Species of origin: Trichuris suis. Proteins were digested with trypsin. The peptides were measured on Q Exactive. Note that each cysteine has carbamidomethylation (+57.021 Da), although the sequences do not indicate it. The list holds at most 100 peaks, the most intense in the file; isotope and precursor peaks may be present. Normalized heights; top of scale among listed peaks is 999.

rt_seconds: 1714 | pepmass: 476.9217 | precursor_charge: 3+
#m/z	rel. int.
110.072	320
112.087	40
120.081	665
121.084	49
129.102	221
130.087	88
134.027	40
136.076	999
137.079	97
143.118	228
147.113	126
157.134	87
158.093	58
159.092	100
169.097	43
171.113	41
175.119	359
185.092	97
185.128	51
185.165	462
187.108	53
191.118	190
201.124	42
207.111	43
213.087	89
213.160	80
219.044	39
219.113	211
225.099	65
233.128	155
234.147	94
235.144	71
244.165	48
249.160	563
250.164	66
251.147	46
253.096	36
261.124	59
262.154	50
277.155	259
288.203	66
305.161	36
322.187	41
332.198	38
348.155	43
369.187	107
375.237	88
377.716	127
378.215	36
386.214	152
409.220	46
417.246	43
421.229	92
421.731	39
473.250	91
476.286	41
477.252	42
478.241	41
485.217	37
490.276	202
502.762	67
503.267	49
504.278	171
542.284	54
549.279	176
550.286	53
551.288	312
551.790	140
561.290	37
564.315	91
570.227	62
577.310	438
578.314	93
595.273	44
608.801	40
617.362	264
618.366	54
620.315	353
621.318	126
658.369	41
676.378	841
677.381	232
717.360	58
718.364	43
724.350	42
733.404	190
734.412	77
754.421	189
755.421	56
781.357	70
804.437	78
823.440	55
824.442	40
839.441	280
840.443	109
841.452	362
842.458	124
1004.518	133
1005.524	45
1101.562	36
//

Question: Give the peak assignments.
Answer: 175.12 y1; 262.15 y2; 375.24 y3; 504.28 y4; 617.36 y5; 754.42 y6; 377.72 y6++; 841.45 y7; 421.23 y7++; 1004.52 y8; 502.76 y8++; 1101.56 y9; 551.29 y9++; 608.80 y10++; 213.16 b2; 158.09 y1-NH3; 823.44 y7-H2O; 542.28 y9-H2O++; 185.17 a2; 348.16 int. PYS; 485.22 int. PYSH; 110.07 imm(H); 112.09 imm(R-NH3); 136.08 imm(Y); 137.08 imm(Y) isotope; 378.22 y6++ isotope; 421.73 y7++ isotope; 503.27 y8++ isotope; 551.79 y9++ isotope; 618.37 y5 isotope; 755.42 y6 isotope; 824.44 y7-H2O isotope; 842.46 y7 isotope; 1005.52 y8 isotope

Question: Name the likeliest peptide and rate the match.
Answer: IVDPYSHIEISR
Est. probability: 0.99
Looks chimeric with: IYVSPAFR, charge 2, m/z 476.77; its peaks: 277.16 b2; 322.19 y2; 490.28 y4; 577.31 y5; 676.38 y6; 839.44 y7